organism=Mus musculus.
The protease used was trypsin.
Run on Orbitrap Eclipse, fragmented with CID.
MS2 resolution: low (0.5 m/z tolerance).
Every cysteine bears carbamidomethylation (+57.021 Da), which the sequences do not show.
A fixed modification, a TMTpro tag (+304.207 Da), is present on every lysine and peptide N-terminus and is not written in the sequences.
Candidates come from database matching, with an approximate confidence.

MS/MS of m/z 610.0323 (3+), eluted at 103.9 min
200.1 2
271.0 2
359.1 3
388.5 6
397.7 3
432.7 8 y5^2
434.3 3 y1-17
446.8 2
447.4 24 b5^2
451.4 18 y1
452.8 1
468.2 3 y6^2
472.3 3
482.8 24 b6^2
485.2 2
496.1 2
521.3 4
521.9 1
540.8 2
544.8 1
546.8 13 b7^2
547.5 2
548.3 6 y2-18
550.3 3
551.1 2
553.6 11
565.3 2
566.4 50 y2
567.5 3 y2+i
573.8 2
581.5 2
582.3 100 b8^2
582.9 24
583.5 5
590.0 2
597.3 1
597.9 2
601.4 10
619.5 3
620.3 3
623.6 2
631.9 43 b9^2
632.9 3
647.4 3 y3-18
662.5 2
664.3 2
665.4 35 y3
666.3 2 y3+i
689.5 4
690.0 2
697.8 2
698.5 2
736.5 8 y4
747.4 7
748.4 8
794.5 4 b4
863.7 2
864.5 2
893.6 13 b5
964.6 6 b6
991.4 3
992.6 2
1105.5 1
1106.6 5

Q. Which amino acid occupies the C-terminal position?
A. Lysine (K).

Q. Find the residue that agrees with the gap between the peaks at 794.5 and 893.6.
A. Gap: 99.1 | Match: valine (V) | Residue mass: 99.1

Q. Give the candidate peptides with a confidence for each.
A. FQTLVAQAVDK
Confidence: secure, 99%

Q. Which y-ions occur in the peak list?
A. y1, y2, y3, y4, y5 and y6.

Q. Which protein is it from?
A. Putative nucleotidyltransferase MAB21L1 (Mab21l1, O70299), residues 132 to 142; it is shared, with other genes numbering 1.

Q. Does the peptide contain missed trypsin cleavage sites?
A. None present.

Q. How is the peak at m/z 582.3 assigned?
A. Peak at m/z 582.3, assigned b8^2: the first 8 residues (FQTLVAQA), charge 2+.